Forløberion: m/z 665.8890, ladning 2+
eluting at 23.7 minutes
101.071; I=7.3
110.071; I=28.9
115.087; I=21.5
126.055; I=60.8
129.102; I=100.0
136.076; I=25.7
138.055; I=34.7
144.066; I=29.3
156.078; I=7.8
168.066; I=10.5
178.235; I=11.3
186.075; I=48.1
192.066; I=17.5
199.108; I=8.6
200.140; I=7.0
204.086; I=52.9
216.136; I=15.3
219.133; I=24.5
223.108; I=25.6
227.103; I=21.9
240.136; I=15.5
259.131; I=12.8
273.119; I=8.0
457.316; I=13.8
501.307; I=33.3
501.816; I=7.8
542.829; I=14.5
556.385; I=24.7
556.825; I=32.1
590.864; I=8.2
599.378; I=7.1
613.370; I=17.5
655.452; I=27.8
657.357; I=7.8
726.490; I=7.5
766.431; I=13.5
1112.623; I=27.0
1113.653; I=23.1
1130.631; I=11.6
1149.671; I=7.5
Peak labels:
219.133  y2 +LS
216.136  b2 +SK
457.316  b4 +KI
556.385  b5 +V
655.452  b6 +V
726.490  b7 +A
556.825  b11++
613.370  b12++ +L
199.108  b2-NH3
273.119  int. ANS
101.071  imm. Q
ID: SKKIVVANSGQLS, very strong, 99%
Mods: none | Elemental formula: C57H103N17O19 | Theoretical neutral mass: 1329.7616 Da | Bonds covered: 7 of 12 | Neutral mass: 1329.763 Da | Residues the ladder does not order: S1-K2, K3-I4, N8-Q11

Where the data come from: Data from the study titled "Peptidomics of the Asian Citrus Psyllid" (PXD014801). The sample was taken from Diaphorina citri. These peptides were analyzed without prior protease digestion. Mass spectrometer used: Orbitrap Fusion Lumos.